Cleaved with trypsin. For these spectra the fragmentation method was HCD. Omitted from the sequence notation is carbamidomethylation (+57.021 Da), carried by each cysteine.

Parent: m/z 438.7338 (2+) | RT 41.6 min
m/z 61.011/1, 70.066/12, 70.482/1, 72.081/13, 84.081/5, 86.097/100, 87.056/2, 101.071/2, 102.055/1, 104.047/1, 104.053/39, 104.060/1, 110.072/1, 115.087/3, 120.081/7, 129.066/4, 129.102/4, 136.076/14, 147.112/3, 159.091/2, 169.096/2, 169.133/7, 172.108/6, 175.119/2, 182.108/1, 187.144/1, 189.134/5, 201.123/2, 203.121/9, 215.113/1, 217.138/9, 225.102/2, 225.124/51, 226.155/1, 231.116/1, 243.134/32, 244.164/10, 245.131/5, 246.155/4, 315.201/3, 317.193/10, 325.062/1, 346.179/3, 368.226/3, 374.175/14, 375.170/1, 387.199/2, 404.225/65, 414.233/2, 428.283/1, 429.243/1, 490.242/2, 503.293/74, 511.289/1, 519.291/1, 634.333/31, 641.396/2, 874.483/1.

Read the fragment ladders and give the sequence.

Precursor record: m/z 438.7338 | charge 2+ | neutral mass 875.453 Da.

y series | from C-terminus | start H2O + H+ (19.018):
y? 189.134: +170.116 = a mass that would fit A + V, or G + L/I
y? 246.155: +57.021 = G
y? 317.193: +71.038 = A
y? 404.225: +87.032 = S
y? 503.293: +99.068 = V
y? 634.333: +131.040 = M
Interval from the last y ion to the full peptide (MH+): 242.13 = a mass that would fit E + L/I, or K + N

b ladder, read from the N-terminal end, beginning with a proton (1.007):
b2 243.134: +242.127 = a mass that would fit E + L/I, or K + N
b3 374.175: +131.041 = M

The steps fix [242.127 Da]MVSAG[170.116 Da], where a mass stands for residues that they leave open.

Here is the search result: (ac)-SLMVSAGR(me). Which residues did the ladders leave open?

- (ac)-SL: calculated 242.127, observed 242.127
- R(me): calculated 170.117, observed 170.116
Whole peptide: calculated 875.453 Da, measured 875.453.

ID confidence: almost certain
Fragment annotation: Imm-V at 72.081, Imm-L/I at 86.097, internal-AG-CO at 101.071, a1 at 102.055, Imm-M at 104.053, internal-AG at 129.066, y1-NH3 at 172.108, y1 at 189.134, internal-MV-CO at 203.121, internal-LM-CO at 217.138, b2-H2O at 225.124, internal-MV at 231.116, b2 at 243.134, internal-LM at 245.131, y2 at 246.155, y3 at 317.193, a3 at 346.179, b3 at 374.175, y4-NH3 at 387.199, y4 at 404.225, y5 at 503.293, y6 at 634.333